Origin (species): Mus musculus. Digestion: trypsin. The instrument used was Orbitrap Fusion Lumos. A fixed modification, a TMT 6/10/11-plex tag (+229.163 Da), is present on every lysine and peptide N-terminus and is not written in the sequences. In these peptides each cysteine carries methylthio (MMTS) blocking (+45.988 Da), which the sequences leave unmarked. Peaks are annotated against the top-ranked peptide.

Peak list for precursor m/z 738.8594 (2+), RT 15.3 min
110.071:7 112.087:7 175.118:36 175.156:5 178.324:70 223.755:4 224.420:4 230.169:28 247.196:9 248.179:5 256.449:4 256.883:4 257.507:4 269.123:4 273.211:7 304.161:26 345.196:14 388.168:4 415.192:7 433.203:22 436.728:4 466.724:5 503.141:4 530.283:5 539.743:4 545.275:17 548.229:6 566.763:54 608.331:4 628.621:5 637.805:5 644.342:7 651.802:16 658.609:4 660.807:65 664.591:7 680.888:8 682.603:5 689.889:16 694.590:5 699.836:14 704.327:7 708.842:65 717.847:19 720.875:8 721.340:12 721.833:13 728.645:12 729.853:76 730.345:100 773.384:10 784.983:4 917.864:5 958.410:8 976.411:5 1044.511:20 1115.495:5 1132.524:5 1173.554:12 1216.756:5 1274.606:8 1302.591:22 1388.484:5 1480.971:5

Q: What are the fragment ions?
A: y1 +R 175.12, y2 +E 304.16, y3 +E 433.20, y4 +D 548.23, y5 +R 704.33, y7^2+ +VE 466.72, y9 +AE 1132.52, y9^2+ 566.76, b1 +D 345.20, b3 +AE 545.28, b4 +V 644.34, b5 +E 773.38, b7 +RD 1044.51, b8 +E 1173.55, b9 +E 1302.59, b9^2+ 651.80, y3-H2O 415.19, y9-NH3 1115.50, a9 1274.61, precursor-H2O^2+ 729.85, precursor-NH3^2+ 730.35, imm R-NH3 112.09, intact tag 230.17

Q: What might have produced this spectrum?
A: DAEVERDEER
ID confidence: high, 99%

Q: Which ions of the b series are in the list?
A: b1, b3, b4, b5, b7, b8 and b9.

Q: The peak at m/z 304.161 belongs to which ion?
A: That's y2 at m/z 304.161, in other words the last 2 residues (ER), charge 1+.